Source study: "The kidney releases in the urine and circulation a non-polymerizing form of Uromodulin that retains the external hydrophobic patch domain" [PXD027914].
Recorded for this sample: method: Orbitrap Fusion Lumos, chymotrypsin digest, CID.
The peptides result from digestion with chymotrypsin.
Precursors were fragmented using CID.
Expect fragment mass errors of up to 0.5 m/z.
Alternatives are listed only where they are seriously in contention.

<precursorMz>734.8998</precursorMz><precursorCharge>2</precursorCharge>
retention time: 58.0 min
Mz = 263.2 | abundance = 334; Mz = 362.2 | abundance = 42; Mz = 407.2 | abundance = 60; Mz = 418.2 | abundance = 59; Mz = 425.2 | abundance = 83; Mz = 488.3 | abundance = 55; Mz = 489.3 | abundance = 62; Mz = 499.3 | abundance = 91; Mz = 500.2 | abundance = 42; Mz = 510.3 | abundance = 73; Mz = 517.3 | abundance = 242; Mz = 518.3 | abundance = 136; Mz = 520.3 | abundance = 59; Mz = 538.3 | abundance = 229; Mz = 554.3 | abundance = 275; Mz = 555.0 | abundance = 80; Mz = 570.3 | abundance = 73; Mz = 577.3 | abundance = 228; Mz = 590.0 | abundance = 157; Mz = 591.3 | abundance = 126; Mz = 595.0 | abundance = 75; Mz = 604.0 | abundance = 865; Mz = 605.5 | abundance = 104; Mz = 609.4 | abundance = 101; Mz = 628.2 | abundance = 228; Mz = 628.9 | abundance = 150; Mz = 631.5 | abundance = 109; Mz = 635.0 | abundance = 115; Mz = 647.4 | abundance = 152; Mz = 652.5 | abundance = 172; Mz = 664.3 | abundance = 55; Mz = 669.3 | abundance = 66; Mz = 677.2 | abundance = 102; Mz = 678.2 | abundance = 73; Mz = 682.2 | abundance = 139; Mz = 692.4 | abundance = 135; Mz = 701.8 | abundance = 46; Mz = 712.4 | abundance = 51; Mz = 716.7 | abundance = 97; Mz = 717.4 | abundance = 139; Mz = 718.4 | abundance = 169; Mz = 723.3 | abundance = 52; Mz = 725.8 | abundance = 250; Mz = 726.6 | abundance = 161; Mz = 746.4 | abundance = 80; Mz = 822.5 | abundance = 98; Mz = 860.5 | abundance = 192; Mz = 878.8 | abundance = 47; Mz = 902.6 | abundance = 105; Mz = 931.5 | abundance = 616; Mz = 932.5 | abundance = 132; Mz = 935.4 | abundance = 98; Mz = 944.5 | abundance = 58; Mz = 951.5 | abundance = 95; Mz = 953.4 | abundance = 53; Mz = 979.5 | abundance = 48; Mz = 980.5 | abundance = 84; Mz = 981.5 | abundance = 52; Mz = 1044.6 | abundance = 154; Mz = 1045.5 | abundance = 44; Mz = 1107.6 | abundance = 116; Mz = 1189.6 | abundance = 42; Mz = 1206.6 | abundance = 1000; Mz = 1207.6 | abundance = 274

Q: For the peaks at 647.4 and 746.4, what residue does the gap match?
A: A gap of 99.0 fits valine (V), residue mass 99.1.

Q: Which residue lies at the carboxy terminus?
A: F = phenylalanine.

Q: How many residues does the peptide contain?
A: Peptide length = 13 residues.

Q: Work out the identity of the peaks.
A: y2 +PF at 263.2, y3 +V at 362.2, y4 +R at 518.3, y5 +E at 647.4, y6 +V at 746.4, y7 +N at 860.5, y8 +A at 931.5, y9 +I at 1044.6, y11++ +SH at 635.0, b4 at 425.2, b5 +I at 538.3, b6 +A at 609.4, b7 +N at 723.3, b8 +V at 822.5, b9 +E at 951.5, b10 +R at 1107.6, b10++ at 554.3, b11 +V at 1206.6, b11++ at 604.0, b12++ +P at 652.5, y12-H2O++ at 669.3, b4-H2O at 407.2, b5-H2O at 520.3, b11-NH3 at 1189.6, a5 at 510.3, b6-H2O or y10++ at 591.3, prec-H2O++ at 725.8, y8 isotope at 932.5, y9 isotope at 1045.5, b11 isotope at 1207.6

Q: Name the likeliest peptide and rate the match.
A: LSSHIANVERVPF
Probability: 0.99

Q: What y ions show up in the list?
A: y2, y3, y4, y5, y6, y7, y8, y9 and y11.

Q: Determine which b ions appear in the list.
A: b4, b5, b6, b7, b8, b9, b10, b11 and b12.

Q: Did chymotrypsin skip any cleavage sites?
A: 1; cleavage was missed after L1.

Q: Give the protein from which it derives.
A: Gelsolin (GSN, P06396), residues 410 to 422; it is shared, with other genes numbering 1.